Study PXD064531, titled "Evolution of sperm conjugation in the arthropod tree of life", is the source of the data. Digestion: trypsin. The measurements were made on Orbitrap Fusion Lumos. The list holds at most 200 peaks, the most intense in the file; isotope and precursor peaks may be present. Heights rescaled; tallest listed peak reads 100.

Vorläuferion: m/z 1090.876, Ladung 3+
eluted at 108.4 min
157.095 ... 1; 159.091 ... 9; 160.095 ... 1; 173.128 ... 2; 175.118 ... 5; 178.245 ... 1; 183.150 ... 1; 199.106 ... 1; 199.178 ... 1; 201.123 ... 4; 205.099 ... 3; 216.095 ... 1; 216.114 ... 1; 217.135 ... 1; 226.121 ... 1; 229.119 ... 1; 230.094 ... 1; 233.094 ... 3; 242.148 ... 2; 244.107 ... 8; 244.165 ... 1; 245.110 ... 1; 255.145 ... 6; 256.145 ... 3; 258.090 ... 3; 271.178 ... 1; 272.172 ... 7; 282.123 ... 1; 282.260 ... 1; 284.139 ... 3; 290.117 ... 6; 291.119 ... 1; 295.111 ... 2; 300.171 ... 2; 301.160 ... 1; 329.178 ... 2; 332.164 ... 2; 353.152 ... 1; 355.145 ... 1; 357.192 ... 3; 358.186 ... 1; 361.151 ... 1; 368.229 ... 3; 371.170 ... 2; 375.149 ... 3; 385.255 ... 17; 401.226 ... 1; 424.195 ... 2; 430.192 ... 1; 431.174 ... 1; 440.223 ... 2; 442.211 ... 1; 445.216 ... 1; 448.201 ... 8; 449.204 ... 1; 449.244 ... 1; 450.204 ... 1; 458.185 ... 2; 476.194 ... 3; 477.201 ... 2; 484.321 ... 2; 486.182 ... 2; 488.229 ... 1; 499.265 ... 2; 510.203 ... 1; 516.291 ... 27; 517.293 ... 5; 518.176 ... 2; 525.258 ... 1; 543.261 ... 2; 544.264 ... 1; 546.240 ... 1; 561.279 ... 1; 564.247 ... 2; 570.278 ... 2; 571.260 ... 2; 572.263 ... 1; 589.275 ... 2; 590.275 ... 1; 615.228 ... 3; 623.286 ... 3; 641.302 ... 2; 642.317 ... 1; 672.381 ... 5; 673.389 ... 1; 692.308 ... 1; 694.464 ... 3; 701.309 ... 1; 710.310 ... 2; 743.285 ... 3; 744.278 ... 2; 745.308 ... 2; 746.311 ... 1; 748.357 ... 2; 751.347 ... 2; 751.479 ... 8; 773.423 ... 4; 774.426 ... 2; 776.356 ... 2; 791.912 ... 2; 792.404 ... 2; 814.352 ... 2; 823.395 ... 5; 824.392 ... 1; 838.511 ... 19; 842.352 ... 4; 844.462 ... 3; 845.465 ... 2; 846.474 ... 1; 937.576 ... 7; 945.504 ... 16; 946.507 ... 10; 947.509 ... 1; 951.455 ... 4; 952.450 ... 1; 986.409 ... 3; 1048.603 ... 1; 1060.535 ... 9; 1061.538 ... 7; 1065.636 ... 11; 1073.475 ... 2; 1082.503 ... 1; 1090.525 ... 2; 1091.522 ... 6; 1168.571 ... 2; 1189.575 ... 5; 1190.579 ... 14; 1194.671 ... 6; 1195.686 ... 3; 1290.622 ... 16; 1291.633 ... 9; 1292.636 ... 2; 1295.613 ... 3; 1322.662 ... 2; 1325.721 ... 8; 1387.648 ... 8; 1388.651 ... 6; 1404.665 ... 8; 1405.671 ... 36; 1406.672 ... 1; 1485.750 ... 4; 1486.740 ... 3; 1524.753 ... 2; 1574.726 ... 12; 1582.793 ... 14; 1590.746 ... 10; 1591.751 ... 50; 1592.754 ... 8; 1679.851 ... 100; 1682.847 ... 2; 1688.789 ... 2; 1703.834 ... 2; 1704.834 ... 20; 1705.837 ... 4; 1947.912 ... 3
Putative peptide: TVMYSQLQPWSAAGAPPC(+57.02)MEQVSGPLVPLR, 0.95
Mods: carbamidomethylation on C18
Formula: C145H228N38O42S3
Matched intensity: 46%
Cleavages seen: 18 of 29
Protein: Tektin (g.23911, A0A1B6GN08)
Protein positions: 5-34
Precursor neutral mass: 3269.606 Da
Assignments: W immonium = 159.091, W immonium isotope = 160.095, a2 = 173.128, y1 = 175.118, b2 = 201.123, internal-SQ = 216.095, internal-PC(+57.02)-CO = 230.094, internal-QL = 242.148, internal-PW-CO = 256.145, internal-PC(+57.02) = 258.090, y2-NH3 = 271.178, internal-PW = 284.139, internal-MY = 295.111, internal-SQL = 329.178, b3 = 332.164, internal-PPC(+57.02) = 355.145, y3-NH3 = 368.229, internal-PWS = 371.170, y3 = 385.255, y4 = 484.321, internal-PPC(+57.02)M = 486.182, internal-MYSQ = 510.203, b5-H2O = 564.247, internal-PPC(+57.02)ME = 615.228, b6-H2O = 692.308, y6 = 694.464, b6 = 710.310, internal-PPC(+57.02)MEQ = 743.285, y7 = 751.479, y14++ = 791.912, b7 = 823.395, b7 isotope = 824.392, y8 = 838.511, y9 = 937.576, b8 = 951.455, b8 isotope = 952.450, y10-NH3 = 1048.603, y10 = 1065.636, y11 = 1194.671, y12 = 1325.721, y13 = 1485.750, b15-NH3 = 1574.726, y14 = 1582.793, b15 = 1591.751, b15 isotope = 1592.754, y15 = 1679.851, b16 = 1688.789
Further peaks fit a co-eluting peptide: TMGWLWNTEDTATGVPFPR, charge 2, m/z 1090.02; its peaks: b2 = 233.094, y2 = 272.172, b3 = 290.117, b4 = 476.194, y4 = 516.291, b5 = 589.275, y6 = 672.381, y7 = 773.423, y8 = 844.462, y10 = 1060.535, y11 = 1189.575, y12 = 1290.622, y13 = 1404.665, y14 = 1590.746, y15 = 1703.834